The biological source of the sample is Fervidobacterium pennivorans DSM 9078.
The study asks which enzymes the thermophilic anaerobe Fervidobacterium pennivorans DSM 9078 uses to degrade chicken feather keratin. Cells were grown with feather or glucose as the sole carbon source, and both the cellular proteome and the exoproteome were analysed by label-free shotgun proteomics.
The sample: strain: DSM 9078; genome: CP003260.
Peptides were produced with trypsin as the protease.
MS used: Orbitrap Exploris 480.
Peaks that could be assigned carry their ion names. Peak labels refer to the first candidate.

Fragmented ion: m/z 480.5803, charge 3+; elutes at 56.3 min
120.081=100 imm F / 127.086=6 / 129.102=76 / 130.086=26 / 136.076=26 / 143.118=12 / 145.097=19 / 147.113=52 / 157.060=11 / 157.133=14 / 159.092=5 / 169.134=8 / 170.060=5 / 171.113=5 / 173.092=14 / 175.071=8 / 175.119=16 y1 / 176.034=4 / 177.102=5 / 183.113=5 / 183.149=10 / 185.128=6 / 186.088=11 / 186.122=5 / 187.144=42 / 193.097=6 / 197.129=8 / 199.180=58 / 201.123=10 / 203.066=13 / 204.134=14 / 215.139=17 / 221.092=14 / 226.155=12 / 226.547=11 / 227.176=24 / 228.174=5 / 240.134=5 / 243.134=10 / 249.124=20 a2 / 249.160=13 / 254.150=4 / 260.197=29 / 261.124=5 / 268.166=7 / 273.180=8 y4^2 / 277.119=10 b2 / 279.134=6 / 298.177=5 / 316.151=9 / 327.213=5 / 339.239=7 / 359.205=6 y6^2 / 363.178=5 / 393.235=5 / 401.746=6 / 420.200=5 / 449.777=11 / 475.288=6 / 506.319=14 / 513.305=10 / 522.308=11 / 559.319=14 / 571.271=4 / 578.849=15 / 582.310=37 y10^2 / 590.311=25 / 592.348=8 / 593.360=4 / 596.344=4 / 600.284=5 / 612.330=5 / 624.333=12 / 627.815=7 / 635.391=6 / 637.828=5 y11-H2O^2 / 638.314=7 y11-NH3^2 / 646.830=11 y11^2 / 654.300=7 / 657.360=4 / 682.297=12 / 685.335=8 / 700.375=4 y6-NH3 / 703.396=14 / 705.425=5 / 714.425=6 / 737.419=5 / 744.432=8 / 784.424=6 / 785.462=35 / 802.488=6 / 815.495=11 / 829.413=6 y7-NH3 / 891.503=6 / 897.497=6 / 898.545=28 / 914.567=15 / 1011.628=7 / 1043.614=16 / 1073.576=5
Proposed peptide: FEGFIEGDITRR, 75% / anything else, 25%
Observed mass: 1438.719 Da